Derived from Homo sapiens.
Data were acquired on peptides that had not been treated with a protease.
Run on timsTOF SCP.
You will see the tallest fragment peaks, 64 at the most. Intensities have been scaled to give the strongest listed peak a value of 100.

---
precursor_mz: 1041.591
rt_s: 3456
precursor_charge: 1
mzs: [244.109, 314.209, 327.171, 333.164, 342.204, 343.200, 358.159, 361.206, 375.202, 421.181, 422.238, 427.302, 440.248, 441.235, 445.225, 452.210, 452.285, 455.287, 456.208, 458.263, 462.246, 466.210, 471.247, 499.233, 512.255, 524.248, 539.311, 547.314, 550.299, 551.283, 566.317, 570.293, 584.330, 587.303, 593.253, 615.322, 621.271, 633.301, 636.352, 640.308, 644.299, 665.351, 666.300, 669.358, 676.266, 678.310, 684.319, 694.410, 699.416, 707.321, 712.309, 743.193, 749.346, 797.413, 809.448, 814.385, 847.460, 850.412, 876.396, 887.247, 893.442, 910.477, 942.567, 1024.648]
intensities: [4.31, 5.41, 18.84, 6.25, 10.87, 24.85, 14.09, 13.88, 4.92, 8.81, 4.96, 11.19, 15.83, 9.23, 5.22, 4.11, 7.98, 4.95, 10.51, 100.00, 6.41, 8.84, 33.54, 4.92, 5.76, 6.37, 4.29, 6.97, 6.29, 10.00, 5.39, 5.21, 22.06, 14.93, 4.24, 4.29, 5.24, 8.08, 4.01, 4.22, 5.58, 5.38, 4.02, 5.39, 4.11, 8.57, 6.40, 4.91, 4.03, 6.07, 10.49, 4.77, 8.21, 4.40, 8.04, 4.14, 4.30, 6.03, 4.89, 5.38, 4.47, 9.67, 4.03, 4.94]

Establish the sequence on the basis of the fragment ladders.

Precursor neutral mass is 1040.584 Da (m/z 1041.591, charge state 1+).

y series | from C-terminus | start H2O + H+ (19.018):
y? 361.206: +342.188 = a gap, perhaps R + W
y? 458.263: +97.057 = P
y? 587.303: +129.040 = E
Last y -> MH+ (whole peptide): 454.29 = residues not identified by this step

b series, N-terminal end first, starting from the mass of a proton (1.007):
b? 342.204: +341.197 = residues not identified by this step
b? 455.287: +113.083 = L/I
b? 584.330: +129.043 = E
b? 809.448: +225.118 = a gap, perhaps P + Q
b? 910.477: +101.029 = T
From: last b ion; to: whole peptide (MH+ - H2O); difference: 113.10 = L/I

From b 809.448, y 361.206 and the neutral mass: 128.06 = Q

These singly charged ions give only part of the sequence: <gap 341.197>LEPQTL. L is written for L/I.

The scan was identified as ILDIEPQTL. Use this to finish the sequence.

341.197: ILD, 341.195 by calculation
Calculated mass 1040.575 Da; observed 1040.584 Da.

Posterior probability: 0.99
Fragment matches: 458.263 y4 | 471.247 int. LDIE | 343.200 y3-18 | 584.330 b5 | 327.171 int. PQT | 440.248 y4-18 | 587.303 y5 | 358.159 int. DIE | 361.206 y3 | 342.204 b3 | 456.208 int. EPQT | 910.477 b8 | 441.235 y4-17 | 809.448 b7 | 314.209 a3 | 566.317 b5-18 | 455.287 b4 | 797.413 y7-18